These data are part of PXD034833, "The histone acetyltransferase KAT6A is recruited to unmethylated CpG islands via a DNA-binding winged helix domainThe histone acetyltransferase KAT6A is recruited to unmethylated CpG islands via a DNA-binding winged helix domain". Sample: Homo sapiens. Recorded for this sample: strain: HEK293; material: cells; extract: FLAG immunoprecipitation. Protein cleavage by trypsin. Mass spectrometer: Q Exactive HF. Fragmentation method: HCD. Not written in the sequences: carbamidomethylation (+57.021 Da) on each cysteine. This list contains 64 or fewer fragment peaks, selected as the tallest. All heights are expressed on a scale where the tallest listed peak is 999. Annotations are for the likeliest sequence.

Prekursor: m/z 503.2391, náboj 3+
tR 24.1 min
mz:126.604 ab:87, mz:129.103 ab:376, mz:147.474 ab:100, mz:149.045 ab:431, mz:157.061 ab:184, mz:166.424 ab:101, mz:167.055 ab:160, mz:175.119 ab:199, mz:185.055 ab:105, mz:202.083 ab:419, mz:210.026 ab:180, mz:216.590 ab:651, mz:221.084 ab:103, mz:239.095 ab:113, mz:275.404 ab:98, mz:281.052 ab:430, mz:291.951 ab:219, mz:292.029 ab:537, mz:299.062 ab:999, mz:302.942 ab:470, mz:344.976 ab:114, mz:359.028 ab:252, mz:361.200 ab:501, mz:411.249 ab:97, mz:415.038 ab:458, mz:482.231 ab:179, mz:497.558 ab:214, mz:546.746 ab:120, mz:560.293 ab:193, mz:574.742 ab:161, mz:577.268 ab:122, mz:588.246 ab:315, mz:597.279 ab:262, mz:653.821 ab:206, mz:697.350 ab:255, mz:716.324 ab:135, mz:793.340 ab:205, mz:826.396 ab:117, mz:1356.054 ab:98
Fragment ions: [(202.08, "b_2"), (597.28, "y_9(2+)"), (697.35, "y_5"), (497.56, "precursor-17(3+)"), (653.82, "y_10(2+)"), (793.34, "b_7-18"), (175.12, "y_1"), (560.29, "y_4"), (482.23, "y_7(2+)"), (546.75, "y_8(2+)"), (826.40, "y_6"), (185.06, "b_2-17")]
Call: SNLTEHEHFHTR (prob. 0.99)
PTMs: none | Monoisotopic mass: 1506.6964 Da | Error: -0.6 ppm | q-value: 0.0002 | Species: Homo sapiens